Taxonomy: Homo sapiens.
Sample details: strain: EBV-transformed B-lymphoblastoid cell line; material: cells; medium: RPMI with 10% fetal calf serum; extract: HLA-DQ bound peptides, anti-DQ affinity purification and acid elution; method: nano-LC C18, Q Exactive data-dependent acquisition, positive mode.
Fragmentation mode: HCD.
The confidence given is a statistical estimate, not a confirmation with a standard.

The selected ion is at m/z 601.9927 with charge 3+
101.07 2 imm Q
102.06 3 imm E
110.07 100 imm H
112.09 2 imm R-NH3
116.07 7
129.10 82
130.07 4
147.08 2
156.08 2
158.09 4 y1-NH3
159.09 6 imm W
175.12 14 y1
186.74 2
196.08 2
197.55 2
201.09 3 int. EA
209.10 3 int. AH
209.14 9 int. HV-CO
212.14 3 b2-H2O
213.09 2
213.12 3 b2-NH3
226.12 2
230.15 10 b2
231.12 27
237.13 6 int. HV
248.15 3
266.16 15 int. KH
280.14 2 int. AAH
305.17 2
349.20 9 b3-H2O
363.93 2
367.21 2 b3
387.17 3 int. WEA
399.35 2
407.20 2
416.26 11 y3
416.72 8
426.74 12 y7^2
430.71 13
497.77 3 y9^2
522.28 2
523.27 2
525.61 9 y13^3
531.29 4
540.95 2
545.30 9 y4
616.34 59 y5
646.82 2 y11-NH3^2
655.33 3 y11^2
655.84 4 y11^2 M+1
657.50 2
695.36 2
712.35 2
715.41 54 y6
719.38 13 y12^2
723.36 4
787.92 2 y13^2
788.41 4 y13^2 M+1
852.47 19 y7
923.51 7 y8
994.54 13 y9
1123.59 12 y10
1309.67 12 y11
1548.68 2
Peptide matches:
- TKHKWEAAHVAEQLR (confidence 0.98)
Mods: none
Chemical formula: C80H126N26O22
Theoretical neutral mass: 1802.9540 Da
Mass error: +1.3 ppm
Explained intensity: 70%
Cleavages seen: 12 of 14
Observed mass: 1802.956 Da
Residues whose order the peaks leave open: T1-K2, Q13-L14